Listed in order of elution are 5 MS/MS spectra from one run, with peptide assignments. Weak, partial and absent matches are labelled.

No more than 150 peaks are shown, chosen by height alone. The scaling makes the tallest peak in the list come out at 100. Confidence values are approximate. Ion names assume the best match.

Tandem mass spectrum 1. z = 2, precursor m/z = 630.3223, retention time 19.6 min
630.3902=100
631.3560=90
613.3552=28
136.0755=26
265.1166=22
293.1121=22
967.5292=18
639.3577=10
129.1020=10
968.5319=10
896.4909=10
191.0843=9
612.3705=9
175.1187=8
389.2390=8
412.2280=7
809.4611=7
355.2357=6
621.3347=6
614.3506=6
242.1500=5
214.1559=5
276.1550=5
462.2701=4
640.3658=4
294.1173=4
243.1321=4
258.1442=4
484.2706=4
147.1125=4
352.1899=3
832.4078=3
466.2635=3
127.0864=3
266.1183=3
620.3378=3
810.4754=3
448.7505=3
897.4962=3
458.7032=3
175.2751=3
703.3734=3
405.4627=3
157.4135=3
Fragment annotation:
129.10	y1-H2O
136.08	imm. Y
147.11	y1
242.15	int GIA
258.14	y3-NH3
265.12	a2
266.12	a2 isotope
293.11	b2
294.12	b2 isotope
412.23	y4
448.75	y9++
484.27	y10++
639.36	y6
640.37	y6 isotope
809.46	y8
896.49	y9
897.50	y9 isotope
967.53	y10
968.53	y10 isotope
Possible peptides: {"YEASGIAK[Formyl]HGAK": "very likely, 90%"}
Mods: formylation on K8
Precursor mass error: -0.4 ppm
Precursor neutral mass: 1258.630 Da

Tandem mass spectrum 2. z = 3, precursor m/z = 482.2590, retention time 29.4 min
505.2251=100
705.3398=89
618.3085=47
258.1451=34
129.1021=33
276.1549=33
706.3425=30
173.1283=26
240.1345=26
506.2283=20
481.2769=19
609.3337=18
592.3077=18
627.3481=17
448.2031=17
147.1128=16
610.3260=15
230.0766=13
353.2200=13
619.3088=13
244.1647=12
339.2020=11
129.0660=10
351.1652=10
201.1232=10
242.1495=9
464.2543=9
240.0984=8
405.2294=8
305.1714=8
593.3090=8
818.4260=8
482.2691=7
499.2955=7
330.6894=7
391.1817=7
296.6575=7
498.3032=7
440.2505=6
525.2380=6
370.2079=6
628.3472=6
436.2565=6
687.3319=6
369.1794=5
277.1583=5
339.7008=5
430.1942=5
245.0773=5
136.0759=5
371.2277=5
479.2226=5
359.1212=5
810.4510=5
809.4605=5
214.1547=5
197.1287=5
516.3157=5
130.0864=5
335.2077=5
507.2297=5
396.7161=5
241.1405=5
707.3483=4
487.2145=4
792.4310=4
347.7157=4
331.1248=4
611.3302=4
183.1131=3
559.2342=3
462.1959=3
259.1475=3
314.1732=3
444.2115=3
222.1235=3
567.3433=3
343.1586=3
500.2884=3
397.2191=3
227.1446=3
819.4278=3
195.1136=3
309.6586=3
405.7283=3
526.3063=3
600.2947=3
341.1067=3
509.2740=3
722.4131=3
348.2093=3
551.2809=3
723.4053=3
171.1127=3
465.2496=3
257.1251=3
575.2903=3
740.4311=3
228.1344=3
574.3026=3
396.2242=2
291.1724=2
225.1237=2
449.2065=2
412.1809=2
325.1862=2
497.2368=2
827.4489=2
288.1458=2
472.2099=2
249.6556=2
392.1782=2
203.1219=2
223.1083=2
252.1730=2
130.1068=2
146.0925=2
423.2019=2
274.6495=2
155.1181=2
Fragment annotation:
129.10	y1-H2O
130.09	y1-NH3
130.11	y1-H2O isotope
147.11	y1
171.11	int LG
173.13	int IS-CO
183.11	int IS-H2O
201.12	int IS
214.15	int IQ-CO
228.13	int LGG
230.08	int GGD
240.13	b2-H2O
241.14	b2-H2O isotope
242.15	int IQ
245.08	int DE
257.13	int QQ
258.15	b2
259.15	b2 isotope
276.15	y2
277.16	y2 isotope
305.17	b5-H2O++
309.66	y6++
314.17	b5++
343.16	int LGGD
353.22	b3-H2O
359.12	int GGDE
370.21	int IQQ
371.23	b3
391.18	y3
405.23	b7-H2O++
405.73	b7-H2O++ isotope
430.19	y4-H2O
448.20	y4
449.21	y4 isotope
487.21	y5-H2O
498.30	int KIQQ
505.23	y5
506.23	y5 isotope
507.23	y5 2nd isotope
600.29	y6-H2O
609.33	b5-H2O
610.33	b5-NH3
611.33	b5-NH3 isotope
618.31	y6
619.31	y6 isotope
627.35	b5
628.35	b5 isotope
687.33	y7-H2O
705.34	y7
706.34	y7 isotope
707.35	y7 2nd isotope
722.41	b6-H2O
723.41	b6-NH3
740.43	b6
809.46	b7-H2O
818.43	y8
819.43	y8 isotope
Possible peptides: {"EKIQQISLGGDEK": "likely, 75%", "another sequence or form": "long shot, 25%"}
Precursor neutral mass: 1443.755 Da

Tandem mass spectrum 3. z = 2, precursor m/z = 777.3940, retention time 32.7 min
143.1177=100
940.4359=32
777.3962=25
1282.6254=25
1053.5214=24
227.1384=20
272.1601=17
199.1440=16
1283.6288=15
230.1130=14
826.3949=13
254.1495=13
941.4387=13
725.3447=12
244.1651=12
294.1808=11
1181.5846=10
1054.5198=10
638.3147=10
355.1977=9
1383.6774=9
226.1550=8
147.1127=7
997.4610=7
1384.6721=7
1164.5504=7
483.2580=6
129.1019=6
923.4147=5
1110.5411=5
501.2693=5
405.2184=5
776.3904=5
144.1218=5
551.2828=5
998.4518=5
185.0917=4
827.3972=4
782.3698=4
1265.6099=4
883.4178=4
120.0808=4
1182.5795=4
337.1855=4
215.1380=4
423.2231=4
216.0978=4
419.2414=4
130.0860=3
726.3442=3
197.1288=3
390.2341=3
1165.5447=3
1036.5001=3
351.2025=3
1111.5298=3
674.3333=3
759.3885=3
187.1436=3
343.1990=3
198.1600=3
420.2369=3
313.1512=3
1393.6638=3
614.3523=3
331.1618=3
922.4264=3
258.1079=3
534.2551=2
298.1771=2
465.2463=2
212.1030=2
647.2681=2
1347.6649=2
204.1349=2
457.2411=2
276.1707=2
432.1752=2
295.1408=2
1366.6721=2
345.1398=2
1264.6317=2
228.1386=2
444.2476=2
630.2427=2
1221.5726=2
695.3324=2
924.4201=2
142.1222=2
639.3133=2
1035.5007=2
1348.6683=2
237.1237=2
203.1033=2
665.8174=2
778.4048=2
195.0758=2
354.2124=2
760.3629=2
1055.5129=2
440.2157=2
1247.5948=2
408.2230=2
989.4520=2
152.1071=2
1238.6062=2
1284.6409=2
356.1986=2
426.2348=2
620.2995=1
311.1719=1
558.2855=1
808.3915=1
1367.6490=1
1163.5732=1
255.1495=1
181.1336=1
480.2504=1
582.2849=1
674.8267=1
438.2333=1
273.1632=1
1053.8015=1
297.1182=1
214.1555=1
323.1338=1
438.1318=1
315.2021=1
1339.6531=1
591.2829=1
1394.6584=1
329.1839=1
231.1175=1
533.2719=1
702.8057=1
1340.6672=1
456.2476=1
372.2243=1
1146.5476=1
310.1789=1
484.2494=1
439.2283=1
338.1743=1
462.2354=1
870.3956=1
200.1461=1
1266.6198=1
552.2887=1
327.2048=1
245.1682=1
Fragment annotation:
120.08	imm. F
129.10	y1-H2O
130.09	y1-NH3
143.12	a1
144.12	a1 isotope
147.11	y1
185.09	int TT-H2O
203.10	int TT
212.10	int TQ-H2O
216.10	int NT
230.11	int TQ
231.12	int TQ isotope
244.17	a2
245.17	a2 isotope
254.15	b2-H2O
258.11	int QE
272.16	b2
273.16	b2 isotope
276.17	y2-H2O
294.18	y2
311.17	int INT-H2O
313.15	int TTQ-H2O
329.18	int INT
331.16	int TTQ
343.20	int TQI
345.14	int SQE
355.20	b3-H2O
356.20	b3-H2O isotope
405.22	y3-H2O
423.22	y3
432.18	int SSQE
444.25	int TTQI
457.24	int TQIN
483.26	b4-H2O
501.27	b4
533.27	y4-H2O
534.26	y4-NH3
551.28	y4
552.29	y4 isotope
582.28	y10-H2O++
614.35	b5
620.30	y5-H2O
638.31	y5
639.31	y5 isotope
725.34	y6
726.34	y6 isotope
777.40	precursor++
808.39	y7-H2O
826.39	y7
827.40	y7 isotope
922.43	y8-H2O
923.41	y8-NH3
924.42	y8-NH3 isotope
940.44	y8
941.44	y8 isotope
1035.50	y9-H2O
1036.50	y9-NH3
1053.52	y9
1054.52	y9 isotope
1163.57	y10-H2O
1164.55	y10-NH3
1165.54	y10-NH3 isotope
1181.58	y10
1182.58	y10 isotope
1265.61	y11-NH3
1266.62	y11-NH3 isotope
1282.63	y11
1283.63	y11 isotope
1284.64	y11 2nd isotope
1383.68	y12
1384.67	y12 isotope
Possible peptides: {"[Carbamidomethyl]-LTTQINTSSQEFK": "very likely, 85%", "another sequence or form": "long shot, 15%"}
Mods: carbamidomethylation on the N-terminus
Precursor mass error: +0.1 ppm
Precursor neutral mass: 1552.773 Da

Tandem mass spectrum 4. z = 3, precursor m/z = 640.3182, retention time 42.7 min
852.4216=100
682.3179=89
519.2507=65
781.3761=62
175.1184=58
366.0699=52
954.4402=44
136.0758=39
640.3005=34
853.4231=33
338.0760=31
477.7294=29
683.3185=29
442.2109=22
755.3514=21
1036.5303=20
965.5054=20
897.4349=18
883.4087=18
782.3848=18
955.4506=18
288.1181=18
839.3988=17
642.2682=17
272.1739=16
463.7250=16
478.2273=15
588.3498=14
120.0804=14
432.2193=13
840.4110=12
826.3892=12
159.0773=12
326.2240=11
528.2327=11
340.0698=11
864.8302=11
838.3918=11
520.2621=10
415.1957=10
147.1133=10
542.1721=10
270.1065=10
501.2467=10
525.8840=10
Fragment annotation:
136.08	imm. Y
159.08	int SA
175.12	y1
415.20	y4-NH3
432.22	y4
442.21	b8++
477.73	b9++
478.23	b9++ isotope
501.25	y5-H2O
519.25	y5
642.27	b6
682.32	y6
683.32	y6 isotope
755.35	b7
781.38	y7
782.38	y7 isotope
852.42	y8
853.42	y8 isotope
883.41	b8
954.44	b9
955.45	b9 isotope
965.51	y9
1036.53	y10
Possible peptides: {"TAH[Carbamidomethyl]SMGIQAIAVYSAADR": "long shot, 35%", "[Carbamidomethyl]-TAHSMGIQAIAVYSAADR": "long shot, 30%", "TAHSM[Carbamidomethyl]GIQAIAVYSAADR": "long shot, 5%", "another sequence or form": "long shot, 30%"}
Precursor neutral mass: 1917.933 Da

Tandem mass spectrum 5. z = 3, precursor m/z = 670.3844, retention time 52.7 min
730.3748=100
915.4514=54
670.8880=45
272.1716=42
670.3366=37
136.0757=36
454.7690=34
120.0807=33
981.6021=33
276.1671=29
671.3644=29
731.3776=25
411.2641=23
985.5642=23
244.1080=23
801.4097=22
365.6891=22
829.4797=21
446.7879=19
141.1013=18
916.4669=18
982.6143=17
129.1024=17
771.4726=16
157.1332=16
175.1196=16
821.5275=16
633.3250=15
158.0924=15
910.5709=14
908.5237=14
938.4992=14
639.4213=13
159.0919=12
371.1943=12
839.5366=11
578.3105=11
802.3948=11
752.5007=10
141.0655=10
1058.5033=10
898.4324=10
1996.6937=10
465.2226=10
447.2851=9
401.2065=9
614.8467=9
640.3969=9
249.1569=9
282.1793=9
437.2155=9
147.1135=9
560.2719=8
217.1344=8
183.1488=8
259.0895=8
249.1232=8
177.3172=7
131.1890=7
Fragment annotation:
141.10	b2-H2O++
158.09	y1-NH3
175.12	y1
276.17	y2
282.18	b2-NH3
365.69	y6++
401.21	y7++
411.26	b8-H2O++
446.79	b9-H2O++
447.29	b9-H2O++ isotope
633.33	y5
639.42	b6
640.40	b13++
730.37	y6
731.38	y6 isotope
752.50	b7
801.41	y7
821.53	b8-H2O
839.54	b8
898.43	y8-NH3
910.57	b9
915.45	y8
981.60	b10
982.61	b10 isotope
Possible peptides: {"K[Carbamidomethyl]ILGLGLSAALNAPIEDTR": "toss-up, 40%", "[Carbamidomethyl]-KILGLGLSAALNAPIEDTR": "long shot, 10%", "another sequence or form": "toss-up, 50%"}
Precursor neutral mass: 2008.131 Da

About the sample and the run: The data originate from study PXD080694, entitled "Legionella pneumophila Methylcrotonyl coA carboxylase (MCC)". Organisms in this study: Legionella pneumophila subsp. pneumophila and Legionella pneumophila subsp. pneumophila str. Philadelphia 1. Sample conditions: strain: Philadelphia 1 (ATCC 33152); extract: StrepXT affinity purification, SDS-PAGE gel band. Protease for the digest: trypsin. MS instrument: Orbitrap Exploris 240.